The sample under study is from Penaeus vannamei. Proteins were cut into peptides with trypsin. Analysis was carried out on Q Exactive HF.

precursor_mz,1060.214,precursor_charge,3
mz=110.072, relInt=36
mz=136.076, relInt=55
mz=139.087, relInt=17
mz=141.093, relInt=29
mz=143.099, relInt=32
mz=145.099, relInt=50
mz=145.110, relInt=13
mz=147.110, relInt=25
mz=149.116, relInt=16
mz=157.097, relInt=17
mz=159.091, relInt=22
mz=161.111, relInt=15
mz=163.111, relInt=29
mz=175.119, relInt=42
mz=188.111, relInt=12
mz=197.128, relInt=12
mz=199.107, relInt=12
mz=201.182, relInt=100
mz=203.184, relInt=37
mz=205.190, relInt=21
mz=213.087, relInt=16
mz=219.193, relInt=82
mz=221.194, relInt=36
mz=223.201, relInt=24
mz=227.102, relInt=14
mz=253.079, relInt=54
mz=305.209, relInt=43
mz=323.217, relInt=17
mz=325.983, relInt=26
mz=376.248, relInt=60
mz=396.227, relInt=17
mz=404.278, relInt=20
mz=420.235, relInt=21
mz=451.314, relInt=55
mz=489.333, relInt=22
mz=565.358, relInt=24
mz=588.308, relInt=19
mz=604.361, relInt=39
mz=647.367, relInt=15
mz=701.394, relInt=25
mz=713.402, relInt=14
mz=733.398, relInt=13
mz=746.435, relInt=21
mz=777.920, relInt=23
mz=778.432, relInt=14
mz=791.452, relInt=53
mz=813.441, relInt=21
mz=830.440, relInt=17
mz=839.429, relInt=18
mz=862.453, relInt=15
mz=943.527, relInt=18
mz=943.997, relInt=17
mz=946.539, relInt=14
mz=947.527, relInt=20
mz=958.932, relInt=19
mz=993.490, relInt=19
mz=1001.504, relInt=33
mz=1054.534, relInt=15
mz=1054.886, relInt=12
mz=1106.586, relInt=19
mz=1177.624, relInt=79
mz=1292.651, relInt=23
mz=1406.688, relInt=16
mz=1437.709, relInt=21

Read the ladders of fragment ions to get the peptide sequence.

The neutral mass calculated from the precursor m/z 1060.214 and charge 3+ is 3177.620 Da.

y fragments, read from the C-terminus, starting with one water and one proton (19.018):
y1 175.119: +156.101 = R
y 588.308: +413.189 = an unassigned stretch
y 701.394: +113.086 = L/I
y 830.440: +129.046 = E
y 943.527: +113.087 = L/I
y 1106.586: +163.059 = Y
y 1177.624: +71.038 = A
y 1292.651: +115.027 = possibly D
y 1406.688: +114.037 = N
What is left from the last y ion to MH+: 1771.94 = an unassigned stretch

Here is the b series, read from the N-terminus and starting from a proton (1.007):
b1 376.248: +375.241 = A with the terminal +304.21
b2 489.333: +113.085 = L/I
b3 604.361: +115.028 = D
b4 733.398: +129.037 = E
b5 862.453: +129.055 = E
b6 993.490: +131.037 = M

Between the cleavages of b 993.490 and y 1406.688, by the precursor mass: 779.46 = an unassigned stretch

Partial sequence: [iTRAQ8plex]-ALDEEM<779.46>N<115.027>AYLEL<413.189>R. L stands for leucine or isoleucine, which have the same mass.

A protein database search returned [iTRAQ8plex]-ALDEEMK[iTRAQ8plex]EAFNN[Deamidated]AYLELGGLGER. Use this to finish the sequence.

K[iTRAQ8plex]EAF weighs 779.448, for the gap of 779.46.
N[Deamidated] weighs 115.027, for the gap of 115.027.
GGLGE weighs 413.191, for the gap of 413.189.
The whole peptide comes to 3177.611 Da, against 3177.620 measured.

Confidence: firm
Marked peaks:
  136.076 Y immonium
  175.119 y1
  376.248 b1
  489.333 b2
  588.308 y6
  604.361 b3
  701.394 y7
  713.402 b7++
  733.398 b4
  777.920 b8++
  813.441 b9++
  830.440 y8
  862.453 b5
  943.527 y9
  943.997 b11++
  993.490 b6
  1001.504 b12++
  1054.534 prec-NH3+++
  1106.586 y10
  1177.624 y11
  1292.651 y12
  1406.688 y13